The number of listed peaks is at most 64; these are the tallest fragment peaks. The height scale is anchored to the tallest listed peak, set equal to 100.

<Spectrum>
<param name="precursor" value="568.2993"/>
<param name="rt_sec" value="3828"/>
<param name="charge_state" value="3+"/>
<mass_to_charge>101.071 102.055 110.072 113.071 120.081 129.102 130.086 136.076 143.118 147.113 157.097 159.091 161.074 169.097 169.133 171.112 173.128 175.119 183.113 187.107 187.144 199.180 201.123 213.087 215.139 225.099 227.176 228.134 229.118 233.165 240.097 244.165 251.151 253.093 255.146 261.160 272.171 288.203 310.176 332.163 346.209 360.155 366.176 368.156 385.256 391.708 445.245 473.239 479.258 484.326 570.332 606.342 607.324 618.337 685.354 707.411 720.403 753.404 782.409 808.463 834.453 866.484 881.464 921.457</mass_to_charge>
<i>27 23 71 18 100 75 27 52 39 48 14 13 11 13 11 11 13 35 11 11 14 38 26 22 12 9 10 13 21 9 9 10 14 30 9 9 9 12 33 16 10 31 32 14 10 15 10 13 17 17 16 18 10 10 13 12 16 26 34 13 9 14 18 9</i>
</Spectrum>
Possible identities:
  LLDHLQNSPDFLYK (secure, 99%)
Calculated mass: 1701.8726 Da | Share of listed intensity explained: 51% | Backbone bonds with an ion: 9 of 13 | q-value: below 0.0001 | Protein's organism: Drosophila melanogaster | Order not shown by the fragments: D3-H4, L5-Q6, F11-L12
Identified fragments:
101.071 → imm Q
110.072 → imm H
120.081 → imm F
129.102 → y1-H2O
130.086 → y1-NH3
136.076 → imm Y
147.113 → y1
199.180 → a2
227.176 → b2
310.176 → y2
360.155 → int(PDF)
366.176 → int(LDH)
391.708 → y6^2
473.239 → int(PDFL)
479.258 → b4
570.332 → y4
685.354 → y5
720.403 → b6
782.409 → y6
834.453 → b7

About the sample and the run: Species: Drosophila melanogaster. Protein digestion was performed with trypsin. These are HCD spectra acquired on Q Exactive.